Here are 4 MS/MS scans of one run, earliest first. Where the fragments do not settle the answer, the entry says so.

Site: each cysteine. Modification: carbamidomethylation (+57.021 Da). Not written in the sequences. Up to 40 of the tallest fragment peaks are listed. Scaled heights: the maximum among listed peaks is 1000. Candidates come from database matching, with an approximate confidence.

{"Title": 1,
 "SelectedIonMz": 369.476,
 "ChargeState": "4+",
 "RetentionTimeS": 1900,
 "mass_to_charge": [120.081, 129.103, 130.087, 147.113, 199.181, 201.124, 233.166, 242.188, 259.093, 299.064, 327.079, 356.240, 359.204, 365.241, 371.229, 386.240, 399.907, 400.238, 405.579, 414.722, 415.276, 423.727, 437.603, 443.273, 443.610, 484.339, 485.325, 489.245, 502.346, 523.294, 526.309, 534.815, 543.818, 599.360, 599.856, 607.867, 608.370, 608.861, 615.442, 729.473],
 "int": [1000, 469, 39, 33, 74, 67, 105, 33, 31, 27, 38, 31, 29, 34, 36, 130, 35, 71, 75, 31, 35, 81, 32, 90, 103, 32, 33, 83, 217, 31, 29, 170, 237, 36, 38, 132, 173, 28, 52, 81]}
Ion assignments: 147.11 (y1); 502.35 (y4); 729.47 (y6); 365.24 (y6²⁺); 543.82 (y9²⁺); 607.87 (y10²⁺); 405.58 (y10³⁺); 443.27 (y11³⁺); 129.10 (y1-H2O); 130.09 (y1-NH3); 484.34 (y4-H2O); 485.33 (y4-NH3); 534.82 (y9-H2O²⁺); 599.36 (y10-NH3²⁺); 233.17 (a2); 242.19 (int(LK)); 259.09 (int(EE)); 356.24 (int(ARK)); 371.23 (int(LKE)); 120.08 (Imm-F); 443.61 (y11³⁺ isotope); 608.37 (y10²⁺ isotope)
Potential peptides:
1) FLKEEVNIARKK | 99%
Formula: C67H115N19O18
Calculated monoisotopic mass: 1473.8667 Da

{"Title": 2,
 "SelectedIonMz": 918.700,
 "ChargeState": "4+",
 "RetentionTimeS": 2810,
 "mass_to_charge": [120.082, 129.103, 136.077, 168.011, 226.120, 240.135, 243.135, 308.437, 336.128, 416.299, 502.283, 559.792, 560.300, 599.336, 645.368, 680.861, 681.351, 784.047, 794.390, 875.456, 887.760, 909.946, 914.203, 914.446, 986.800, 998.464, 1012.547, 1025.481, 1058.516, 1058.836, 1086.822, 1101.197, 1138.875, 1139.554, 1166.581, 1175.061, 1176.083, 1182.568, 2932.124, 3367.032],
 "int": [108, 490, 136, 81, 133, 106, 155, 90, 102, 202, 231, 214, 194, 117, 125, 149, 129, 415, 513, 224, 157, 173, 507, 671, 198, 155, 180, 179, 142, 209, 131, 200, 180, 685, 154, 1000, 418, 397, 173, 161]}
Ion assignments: 416.30 (y3); 645.37 (y5); 875.46 (y7); 502.28 (y8²⁺); 559.79 (y9²⁺); 680.86 (y11²⁺); 998.46 (y16²⁺); 1175.06 (y19²⁺); 986.80 (y24³⁺); 599.34 (b5); 1012.55 (b9); 794.39 (y13-NH3²⁺); 240.14 (b2-H2O); 1025.48 (b17-NH3²⁺); 914.20 (parent-NH3⁴⁺); 226.12 (int(PQ)); 243.14 (int(EL)); 120.08 (Imm-F); 136.08 (Imm-Y); 914.45 (parent-NH3⁴⁺ isotope)
Potential peptides:
1) KELEVNGIEFYPQKEFDEDLEDKTENDKIR via the M+1 peak | 70%
2) KELEVN[Deamidated]GIEFYPQKEFDEDLEDKTENDKIR | 15%

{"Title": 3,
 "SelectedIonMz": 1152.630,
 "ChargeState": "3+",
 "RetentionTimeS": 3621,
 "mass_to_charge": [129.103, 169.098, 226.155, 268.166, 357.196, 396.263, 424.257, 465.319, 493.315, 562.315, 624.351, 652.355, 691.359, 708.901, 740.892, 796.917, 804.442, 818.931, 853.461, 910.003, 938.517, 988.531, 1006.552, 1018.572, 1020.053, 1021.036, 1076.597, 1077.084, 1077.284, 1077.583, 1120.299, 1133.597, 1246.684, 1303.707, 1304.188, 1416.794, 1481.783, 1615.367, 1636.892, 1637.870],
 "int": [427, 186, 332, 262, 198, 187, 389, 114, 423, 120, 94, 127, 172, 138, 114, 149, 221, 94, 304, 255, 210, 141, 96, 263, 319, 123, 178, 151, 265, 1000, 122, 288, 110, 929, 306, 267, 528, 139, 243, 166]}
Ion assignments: 562.32 (y4); 691.36 (y5); 804.44 (y6); 1018.57 (y8); 1133.60 (y9); 1246.68 (y10); 1303.71 (y11); 652.36 (y11²⁺); 1416.79 (y12); 708.90 (y12²⁺); 1636.89 (y14); 1481.78 (y26²⁺); 1615.37 (y29²⁺); 226.16 (b2); 493.32 (b5); 796.92 (b15²⁺); 853.46 (b16²⁺); 910.00 (b17²⁺); 938.52 (b18²⁺); 1020.05 (b19²⁺); 1076.60 (b20²⁺); 129.10 (y1-H2O); 465.32 (a5); 169.10 (int(PA)); 268.17 (int(PAV)); 357.20 (int(PMK)); 396.26 (int(KPAV)); 624.35 (int(PAVPMK))
Potential peptides:
1) PKPAVPMKPMSINSNLLGYIGIDTIIEQMRK via the M+1 peak | 90%
Formula: C154H260N40O43S3
Calculated monoisotopic mass: 3453.8550 Da

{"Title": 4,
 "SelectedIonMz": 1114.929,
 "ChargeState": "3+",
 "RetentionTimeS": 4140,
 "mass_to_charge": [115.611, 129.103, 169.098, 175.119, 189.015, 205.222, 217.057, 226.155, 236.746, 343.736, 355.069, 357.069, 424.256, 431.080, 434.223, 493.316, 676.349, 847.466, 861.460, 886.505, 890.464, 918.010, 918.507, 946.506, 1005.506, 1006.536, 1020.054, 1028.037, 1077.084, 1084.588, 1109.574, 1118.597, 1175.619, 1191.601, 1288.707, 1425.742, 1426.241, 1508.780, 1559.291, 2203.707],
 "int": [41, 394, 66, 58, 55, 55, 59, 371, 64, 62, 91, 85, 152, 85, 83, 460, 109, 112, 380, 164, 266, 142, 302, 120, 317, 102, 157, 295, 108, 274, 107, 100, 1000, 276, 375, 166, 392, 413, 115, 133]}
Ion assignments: 175.12 (y1); 434.22 (y3); 676.35 (y5); 890.46 (y7); 1005.51 (y8); 1118.60 (y9); 1175.62 (y10); 1288.71 (y11); 1508.78 (y13); 1425.74 (y25²⁺); 1559.29 (y28²⁺); 226.16 (b2); 493.32 (b5); 861.46 (b16²⁺); 918.01 (b17²⁺); 946.51 (b18²⁺); 1028.04 (b19²⁺); 1084.59 (b20²⁺); 169.10 (int(PA)); 918.51 (b17²⁺ isotope); 1426.24 (y25²⁺ isotope)
Potential peptides:
1) PKPAVPMKPM[Oxidation]SINSNLLGYIGIDTIIEQMR | 45%
2) PKPAVPM[Oxidation]KPMSINSNLLGYIGIDTIIEQMR | 45%

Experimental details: In terms of species, the sample is from Homo sapiens. Cleaved with trypsin. Precursor fragmentation: HCD.